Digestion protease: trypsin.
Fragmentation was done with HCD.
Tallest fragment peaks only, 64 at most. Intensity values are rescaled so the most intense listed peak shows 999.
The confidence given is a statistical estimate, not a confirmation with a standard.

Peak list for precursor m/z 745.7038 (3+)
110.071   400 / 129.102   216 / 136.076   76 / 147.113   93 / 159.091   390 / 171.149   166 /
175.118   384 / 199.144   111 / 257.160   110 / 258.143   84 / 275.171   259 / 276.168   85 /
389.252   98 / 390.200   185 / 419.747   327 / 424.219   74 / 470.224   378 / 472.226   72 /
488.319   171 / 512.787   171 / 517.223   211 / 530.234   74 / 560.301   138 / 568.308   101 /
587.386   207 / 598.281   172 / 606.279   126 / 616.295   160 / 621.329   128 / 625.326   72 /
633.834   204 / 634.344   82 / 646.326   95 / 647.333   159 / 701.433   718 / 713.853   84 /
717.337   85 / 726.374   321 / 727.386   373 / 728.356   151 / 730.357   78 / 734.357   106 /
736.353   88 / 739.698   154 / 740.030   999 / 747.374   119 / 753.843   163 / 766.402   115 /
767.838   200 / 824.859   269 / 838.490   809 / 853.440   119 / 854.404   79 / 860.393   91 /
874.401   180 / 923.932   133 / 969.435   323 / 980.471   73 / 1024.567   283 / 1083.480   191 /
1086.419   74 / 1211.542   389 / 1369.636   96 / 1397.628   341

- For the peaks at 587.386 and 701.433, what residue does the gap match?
  The gap equals 114.047 and corresponds to asparagine (N), which has a residue mass of 114.043.

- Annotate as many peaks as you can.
  175.12 -> y1; 276.17 -> y2; 389.25 -> y3; 488.32 -> y4; 587.39 -> y5; 701.43 -> y6; 838.49 -> y7; 419.75 -> y7++; 1024.57 -> y8; 512.79 -> y8++; 633.83 -> y10++; 853.44 -> y14++; 530.23 -> b5; 854.40 -> b8; 969.44 -> b9; 1083.48 -> b10; 1211.54 -> b11; 606.28 -> b11++; 1397.63 -> b12; 767.84 -> b13++; 824.86 -> b14++; 874.40 -> b15++; 923.93 -> b16++; 980.47 -> b17++; 568.31 -> y9-NH3++; 625.33 -> y10-NH3++; 739.70 -> p-H2O+++; 740.03 -> p-NH3+++; 171.15 -> internal-VV-CO; 199.14 -> internal-VV; 110.07 -> imm H; 159.09 -> imm W

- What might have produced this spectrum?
    GNSDRPLNDNQWHNVVITR, 0.99

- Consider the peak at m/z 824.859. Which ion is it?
  The peak at m/z 824.859 is assigned to b14++, which represents the first 14 residues (GNSDRPLNDNQWHN), charge 2+.

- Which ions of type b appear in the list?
  b5, b8, b9, b10, b11, b12, b13, b14, b15, b16 and b17.

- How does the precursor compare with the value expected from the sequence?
  Theoretical m/z 745.7053; mass error -2.0 ppm.

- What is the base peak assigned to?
  The signal at m/z 740.030 is annotated p-NH3+++: the whole peptide after loss of ammonia.